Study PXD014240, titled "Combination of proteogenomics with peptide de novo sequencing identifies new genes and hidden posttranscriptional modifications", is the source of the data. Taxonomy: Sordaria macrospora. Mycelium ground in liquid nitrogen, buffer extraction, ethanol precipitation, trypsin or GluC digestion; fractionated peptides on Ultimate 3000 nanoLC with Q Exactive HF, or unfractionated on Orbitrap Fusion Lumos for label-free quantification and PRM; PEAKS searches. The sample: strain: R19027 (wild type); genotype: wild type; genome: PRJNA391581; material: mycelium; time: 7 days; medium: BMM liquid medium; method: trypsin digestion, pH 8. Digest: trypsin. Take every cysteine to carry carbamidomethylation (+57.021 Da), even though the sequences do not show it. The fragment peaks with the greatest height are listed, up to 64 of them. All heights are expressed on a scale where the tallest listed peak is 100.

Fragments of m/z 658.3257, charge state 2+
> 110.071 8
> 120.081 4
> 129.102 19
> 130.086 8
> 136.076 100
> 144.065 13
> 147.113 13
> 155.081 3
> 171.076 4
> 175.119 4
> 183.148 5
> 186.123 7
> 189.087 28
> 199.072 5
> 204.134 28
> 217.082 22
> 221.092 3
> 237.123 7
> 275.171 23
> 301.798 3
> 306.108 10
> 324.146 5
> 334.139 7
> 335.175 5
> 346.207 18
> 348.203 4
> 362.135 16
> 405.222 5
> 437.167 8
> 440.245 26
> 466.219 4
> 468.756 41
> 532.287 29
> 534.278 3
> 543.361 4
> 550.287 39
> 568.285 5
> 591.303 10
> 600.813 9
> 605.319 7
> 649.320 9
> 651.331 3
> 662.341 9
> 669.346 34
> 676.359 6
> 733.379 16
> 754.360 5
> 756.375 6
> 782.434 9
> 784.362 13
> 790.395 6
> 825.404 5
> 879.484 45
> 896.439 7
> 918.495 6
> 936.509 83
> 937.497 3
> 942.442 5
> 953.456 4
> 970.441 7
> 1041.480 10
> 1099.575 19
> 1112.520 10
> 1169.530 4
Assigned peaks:
- y1, 147.11
- y2, 204.13
- y3, 275.17
- y4, 346.21
- y5, 532.29
- y6, 669.35
- y6++, 335.18
- y7, 782.43
- y8, 879.48
- y8++, 440.25
- y9, 936.51
- y9++, 468.76
- y10, 1099.58
- y10++, 550.29
- y11++, 600.81
- b2, 217.08
- b4, 437.17
- b7, 784.36
- b8, 970.44
- b9, 1041.48
- b10, 1112.52
- b11, 1169.53
- y1-H2O, 129.10
- y1-NH3, 130.09
- y2-H2O, 186.12
- b2-H2O, 199.07
- b3-H2O, 362.14
- a2, 189.09
- a8, 942.44
- precursor-H2O++, 649.32
- internal-GP, 155.08
- internal-YG, 221.09
- internal-HW, 324.15
- internal-PLH, 348.20
- internal-GPLH, 405.22
- internal-HWAA, 466.22
- internal-PLHW, 534.28
- internal-PLHWA, 605.32
- internal-PLHWAA, 676.36
- imm(H), 110.07
- imm(Y), 136.08
Best candidate: DTYGPLHWAAGK
Confidence: very high, 99%
Modifications: none
Theoretical neutral mass: 1314.6357 Da
Mass error: +0.9 ppm
Backbone bonds with an ion: 11 of 11
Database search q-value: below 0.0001
From protein: Beta-glucosidase cel3A (SMACR_04515, A0A8S8ZR20)
Position in protein: 376-387
Organism: Sordaria macrospora
Precursor neutral mass: 1314.637 Da
Order not shown by the fragments: none